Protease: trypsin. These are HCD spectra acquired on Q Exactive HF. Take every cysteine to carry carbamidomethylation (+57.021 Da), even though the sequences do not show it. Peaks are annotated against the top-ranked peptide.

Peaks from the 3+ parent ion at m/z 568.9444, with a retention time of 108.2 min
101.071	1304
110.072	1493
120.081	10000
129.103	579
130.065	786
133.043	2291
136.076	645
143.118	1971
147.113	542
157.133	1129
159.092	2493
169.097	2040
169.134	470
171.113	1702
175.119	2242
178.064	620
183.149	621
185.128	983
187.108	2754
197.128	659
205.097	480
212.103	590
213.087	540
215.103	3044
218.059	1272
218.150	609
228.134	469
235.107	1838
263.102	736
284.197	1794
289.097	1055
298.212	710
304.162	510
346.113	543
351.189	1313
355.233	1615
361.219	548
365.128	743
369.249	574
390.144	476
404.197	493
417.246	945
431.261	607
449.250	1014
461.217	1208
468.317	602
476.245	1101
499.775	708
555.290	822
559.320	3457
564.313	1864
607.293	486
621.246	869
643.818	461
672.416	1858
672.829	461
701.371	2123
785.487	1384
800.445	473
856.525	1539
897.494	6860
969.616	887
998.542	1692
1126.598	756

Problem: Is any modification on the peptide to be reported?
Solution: No, none to report.

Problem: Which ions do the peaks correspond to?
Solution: 175.12 [y1+ +R] | 304.16 [y2+ +E] | 417.25 [y3+ +L] | 564.31 [y4+ +F] | 701.37 [y5+ +H] | 351.19 [y5++] | 800.45 [y6+ +V] | 897.49 [y7+ +P] | 449.25 [y7++] | 998.54 [y8+ +T] | 499.78 [y8++] | 1126.60 [y9+ +Q] | 643.82 [y10++ +C] | 215.10 [b2+ +VD] | 555.29 [y9-NH3++] | 187.11 [a2+] | 169.13 [internal PV-CO] | 197.13 [internal PV] | 205.10 [internal FG] | 218.06 [internal GC] | 235.11 [internal DF-CO] | 263.10 [internal DF] | 289.10 [internal CQ] | 365.13 [internal FGC] | 390.14 [internal CQT] | 101.07 [imm(Q)] | 110.07 [imm(H)] | 120.08 [imm(F)] | 133.04 [imm(C(cam))]

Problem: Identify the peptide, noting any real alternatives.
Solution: VDFGCQTPVHFLER (firm)

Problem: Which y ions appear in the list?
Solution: y1, y2, y3, y4, y5, y6, y7, y8, y9 and y10.

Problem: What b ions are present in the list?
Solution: b2.

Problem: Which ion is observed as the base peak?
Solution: That peak, m/z 120.081, is imm(F): the immonium ion of phenylalanine.

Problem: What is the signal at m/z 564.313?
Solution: It is y4+ at m/z 564.313: the last 4 residues (FLER), charge 1+.